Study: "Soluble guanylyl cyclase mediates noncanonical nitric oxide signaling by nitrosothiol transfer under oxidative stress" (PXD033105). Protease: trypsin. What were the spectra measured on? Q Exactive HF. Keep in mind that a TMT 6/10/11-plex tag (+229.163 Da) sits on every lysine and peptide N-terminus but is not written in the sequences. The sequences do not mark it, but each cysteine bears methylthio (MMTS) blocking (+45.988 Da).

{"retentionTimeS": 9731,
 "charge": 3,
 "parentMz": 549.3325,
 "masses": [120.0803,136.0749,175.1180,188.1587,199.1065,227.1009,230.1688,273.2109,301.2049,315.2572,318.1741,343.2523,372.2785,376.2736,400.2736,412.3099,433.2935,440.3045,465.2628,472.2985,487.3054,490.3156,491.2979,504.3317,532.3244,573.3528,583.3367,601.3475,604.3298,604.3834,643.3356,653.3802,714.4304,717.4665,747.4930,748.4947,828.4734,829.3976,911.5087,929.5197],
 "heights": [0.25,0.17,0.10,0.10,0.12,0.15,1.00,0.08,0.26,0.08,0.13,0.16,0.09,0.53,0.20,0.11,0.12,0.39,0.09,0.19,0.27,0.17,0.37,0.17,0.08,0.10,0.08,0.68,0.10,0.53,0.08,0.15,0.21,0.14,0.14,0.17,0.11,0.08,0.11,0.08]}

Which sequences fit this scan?
AVSNINTLLDK
Confidence in the match: 99%
Not ruled out: none in contention

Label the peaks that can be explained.
intact tag: 230.1688
a1: 273.2109
b1: 301.2049
a2: 372.2785
y1: 376.2736
b2: 400.2736
b3: 487.3054
y2: 491.2979
a4: 573.3528
b4-H2O: 583.3367
b4: 601.3475
y3: 604.3834
b5: 714.4304
y4: 717.4665
b6: 828.4734
b7-H2O: 911.5087
b7: 929.5197

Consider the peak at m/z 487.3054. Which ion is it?
mz=487.3054; ion=b3; description=the first 3 residues (AVS), charge 1+

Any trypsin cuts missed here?
No site was missed.

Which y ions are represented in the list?
y1, y2, y3 and y4.